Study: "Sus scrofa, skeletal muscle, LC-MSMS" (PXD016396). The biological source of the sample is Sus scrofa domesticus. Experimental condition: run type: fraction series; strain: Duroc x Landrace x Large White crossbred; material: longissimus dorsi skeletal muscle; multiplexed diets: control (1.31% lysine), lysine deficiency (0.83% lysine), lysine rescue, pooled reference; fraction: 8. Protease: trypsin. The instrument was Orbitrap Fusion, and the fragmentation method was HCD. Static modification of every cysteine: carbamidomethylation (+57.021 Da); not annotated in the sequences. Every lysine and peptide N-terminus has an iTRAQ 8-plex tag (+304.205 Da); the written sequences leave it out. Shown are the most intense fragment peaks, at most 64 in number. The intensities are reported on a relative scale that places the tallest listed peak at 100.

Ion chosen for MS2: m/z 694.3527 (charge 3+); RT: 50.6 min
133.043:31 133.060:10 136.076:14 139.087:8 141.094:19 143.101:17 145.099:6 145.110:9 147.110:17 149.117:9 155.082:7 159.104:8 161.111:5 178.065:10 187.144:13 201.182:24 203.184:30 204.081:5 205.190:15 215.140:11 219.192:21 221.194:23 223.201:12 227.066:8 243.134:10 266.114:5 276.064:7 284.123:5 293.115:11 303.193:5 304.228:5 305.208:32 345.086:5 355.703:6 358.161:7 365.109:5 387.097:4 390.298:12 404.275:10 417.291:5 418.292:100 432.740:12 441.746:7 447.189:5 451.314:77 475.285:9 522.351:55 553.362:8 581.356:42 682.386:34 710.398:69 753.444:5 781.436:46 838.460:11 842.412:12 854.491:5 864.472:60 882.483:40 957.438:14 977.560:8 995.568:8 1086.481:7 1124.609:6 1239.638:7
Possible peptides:
  IYEATLEDCCAK (prob. 0.60)
  LYEATLEDCCAK (prob. 0.40)
Leucine and isoleucine cannot be told apart here.
Assigned peaks (best match): immonium C(cam) at 133.043 | immonium Y at 136.076 | internal-TL-CO at 187.144 | internal-TL at 215.140 | internal-LE at 243.134 | internal-DC at 276.064 | internal-LED at 358.161 | a1 at 390.298 | b1 at 418.292 | y1 at 451.314 | y2 at 522.351 | a2 at 553.362 | b2 at 581.356 | y3 at 682.386 | b3 at 710.398 | a4 at 753.444 | b4 at 781.436 | y4 at 842.412 | a5 at 854.491 | b5-H2O at 864.472 | b5 at 882.483 | y5 at 957.438 | b6-H2O at 977.560 | b6 at 995.568 | y6 at 1086.481 | b7 at 1124.609 | b8 at 1239.638